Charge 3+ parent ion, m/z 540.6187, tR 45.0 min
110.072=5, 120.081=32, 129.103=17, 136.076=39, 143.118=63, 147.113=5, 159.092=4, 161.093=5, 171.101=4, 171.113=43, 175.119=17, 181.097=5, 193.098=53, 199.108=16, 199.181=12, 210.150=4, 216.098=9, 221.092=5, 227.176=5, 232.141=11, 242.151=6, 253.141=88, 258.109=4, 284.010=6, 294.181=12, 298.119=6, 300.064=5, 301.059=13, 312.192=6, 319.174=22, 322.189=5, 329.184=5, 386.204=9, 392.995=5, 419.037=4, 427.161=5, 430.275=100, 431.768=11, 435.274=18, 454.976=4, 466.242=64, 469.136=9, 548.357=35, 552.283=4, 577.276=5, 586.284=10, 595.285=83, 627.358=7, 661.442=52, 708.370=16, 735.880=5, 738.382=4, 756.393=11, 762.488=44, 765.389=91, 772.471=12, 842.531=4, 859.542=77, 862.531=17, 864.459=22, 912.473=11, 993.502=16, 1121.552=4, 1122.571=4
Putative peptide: GLSGALQEVGIEFSGR
P(correct): 99%
Mods: none
Elemental formula: C70H114N20O24
Matched intensity: 43%
Bond coverage: 12 of 15
Taxon: Homo sapiens
Assigned peaks:
120.081 imm F
143.118 a2
171.113 b2
175.119 y1
216.098 internal-SGA
232.141 y2
242.151 internal-LQ
258.109 internal-QE
319.174 y3
329.184 internal-LSGA
386.204 b5
466.242 y4
552.283 y10-H2O++
577.276 y5-H2O
595.285 y5
708.370 y6
738.382 b8-H2O
756.393 b8
765.389 y7
864.459 y8
912.473 b10
993.502 y9
1121.552 y10

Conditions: Sample origin: Homo sapiens. Protease: trypsin. How were the ions fragmented? By HCD.